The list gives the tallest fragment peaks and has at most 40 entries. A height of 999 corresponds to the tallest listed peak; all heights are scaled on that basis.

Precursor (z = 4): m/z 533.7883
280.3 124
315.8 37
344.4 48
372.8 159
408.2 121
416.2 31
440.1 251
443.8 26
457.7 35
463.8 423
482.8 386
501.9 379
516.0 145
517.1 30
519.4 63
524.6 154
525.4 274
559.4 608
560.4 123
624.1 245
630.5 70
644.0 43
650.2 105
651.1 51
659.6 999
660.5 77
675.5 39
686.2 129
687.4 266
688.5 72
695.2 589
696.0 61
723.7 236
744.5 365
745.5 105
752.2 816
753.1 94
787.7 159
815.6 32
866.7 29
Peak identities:
y5: 559.4
y5(2+): 280.3
y6: 630.5
y6(2+): 315.8
y7: 687.4
y7(2+): 344.4
y8: 744.5
y8(2+): 372.8
y9: 815.6
y9(2+): 408.2
y10(2+): 443.8
b12(2+): 624.1
b13(2+): 659.6
b13(3+): 440.1
b14(2+): 695.2
b14(3+): 463.8
b15(2+): 723.7
b15(3+): 482.8
b16(2+): 752.2
b17(2+): 787.7
b17(3+): 525.4
b10(2+) or b16(3+): 501.9
y5 iso1: 560.4
y7 iso1: 688.5
y8 iso1: 745.5
Candidates, best first:
#1 GKPVPLKPNADEAAGGAPSVEK, probability 0.90
Modified residues: none
Monoisotopic mass: 2131.1273 Da
Error: -1.5 ppm
Bonds covered: 6 of 21
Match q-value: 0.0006
Order not fixed by the main ion series: G1-E12, P18-K22

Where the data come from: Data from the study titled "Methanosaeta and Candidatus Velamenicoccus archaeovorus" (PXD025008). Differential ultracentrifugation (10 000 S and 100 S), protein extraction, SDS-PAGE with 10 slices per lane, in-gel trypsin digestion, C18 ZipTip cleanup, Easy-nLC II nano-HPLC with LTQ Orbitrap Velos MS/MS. Conditions of this sample: run type: fraction series; organism: Methanosaeta and Candidatus Velamenicoccus archaeovorus (enrichment culture); material: cells; medium: methanogenic medium with limonene as carbon source; fraction: gel slice 10. Digestion protease: trypsin. The fragmentation method was CID, and the measurements were made on LTQ Orbitrap Velos. Expect fragment mass errors of up to 0.5 m/z.